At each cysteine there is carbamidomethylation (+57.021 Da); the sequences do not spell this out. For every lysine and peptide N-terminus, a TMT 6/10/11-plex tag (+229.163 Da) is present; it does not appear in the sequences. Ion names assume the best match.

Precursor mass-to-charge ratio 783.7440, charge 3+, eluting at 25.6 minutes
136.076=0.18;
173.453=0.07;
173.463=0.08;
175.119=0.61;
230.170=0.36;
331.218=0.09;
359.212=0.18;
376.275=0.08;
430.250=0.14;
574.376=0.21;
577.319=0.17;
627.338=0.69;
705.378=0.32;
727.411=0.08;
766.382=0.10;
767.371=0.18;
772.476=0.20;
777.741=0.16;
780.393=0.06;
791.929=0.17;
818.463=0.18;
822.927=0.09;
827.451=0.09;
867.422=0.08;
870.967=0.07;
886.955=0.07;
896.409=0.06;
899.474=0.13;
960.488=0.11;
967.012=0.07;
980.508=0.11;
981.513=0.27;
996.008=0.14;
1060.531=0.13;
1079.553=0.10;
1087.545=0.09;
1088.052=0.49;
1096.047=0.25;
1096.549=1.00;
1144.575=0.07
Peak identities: b7 (1096.549), y9++ (627.338), y1 (175.119), b15++ (1088.052), whole tag (230.170), b4 (705.378), b5 (818.463), y7 (767.371), b1 (359.212), imm. Y (136.076), b9++ (791.929), b3 (577.319), precursor-H2O+++ (777.741), y15++ (996.008), b2 (430.250), b12++ (899.474), y14++ (960.488), y11++ (766.382), b10++ (827.451), a1 (331.218), y12++ (822.927), b8++ (727.411), b11++ (870.967), y13++ (886.955), y8 (896.409)
ID: EAFQIYDKEASGYVDR
P(correct): 0.99
Modifications: only the fixed ones
Elemental formula: C100[13C]8H163N23[15N]2O33
Calculated monoisotopic mass: 2348.2054 Da
Bond coverage: 12 of 15
Source protein: EF-hand domain-containing protein 1 (EFHC1, Q5JVL4)
Location: 581-596
Organism: Homo sapiens
Stretches of unproven order: Y6-D7, Y13-D15

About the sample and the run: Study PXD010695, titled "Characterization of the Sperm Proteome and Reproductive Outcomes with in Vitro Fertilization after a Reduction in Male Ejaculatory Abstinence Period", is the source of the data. Sample origin: Homo sapiens. The sample: material: sperm from semen; clinical group: normal. The protease here was trypsin. The measurements used Orbitrap Fusion as the mass spectrometer and HCD for fragmentation.